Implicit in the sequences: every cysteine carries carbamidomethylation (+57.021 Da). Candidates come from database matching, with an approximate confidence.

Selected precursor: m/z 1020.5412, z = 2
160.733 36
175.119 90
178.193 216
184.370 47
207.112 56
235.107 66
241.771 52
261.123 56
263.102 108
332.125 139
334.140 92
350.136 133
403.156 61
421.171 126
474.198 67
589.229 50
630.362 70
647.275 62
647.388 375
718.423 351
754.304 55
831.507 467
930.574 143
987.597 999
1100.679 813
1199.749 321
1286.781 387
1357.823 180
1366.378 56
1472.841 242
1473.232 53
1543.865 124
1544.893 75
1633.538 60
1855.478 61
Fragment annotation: {"y9": 987.597, "y10": 1100.679, "y7": 831.507, "y12": 1286.781, "y5": 647.388, "y6": 718.423, "y11": 1199.749, "y14": 1472.841, "y13": 1357.823, "y8": 930.574, "b3-H2O": 332.125, "b3": 350.136, "int. DSFA": 421.171, "y15": 1543.865, "b2": 263.102, "int. FAD": 334.140, "y1": 175.119, "y5-NH3": 630.362, "a2": 235.107, "int. PY": 261.123, "b7": 754.304}
Candidates: {"FDSFADASVLGVLAPYVLR": 0.99}
Modified residues: none | Elemental formula: C96H146N22O27 | Calculated mass: 2039.0728 Da | Error: -2.4 ppm | Bonds covered: 14 of 18 | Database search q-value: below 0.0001 | Protein's organism: Homo sapiens | Observed mass: 2039.068 Da

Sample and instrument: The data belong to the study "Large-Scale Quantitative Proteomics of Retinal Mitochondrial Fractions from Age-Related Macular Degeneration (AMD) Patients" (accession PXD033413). The biological source of the sample is Homo sapiens. Sample details: material: retinal pigment epithelium, organelle-enriched fraction; clinical group: no AMD (Minnesota Grading System stage 1). The proteins had been digested by trypsin. Instrument = Orbitrap Fusion Lumos.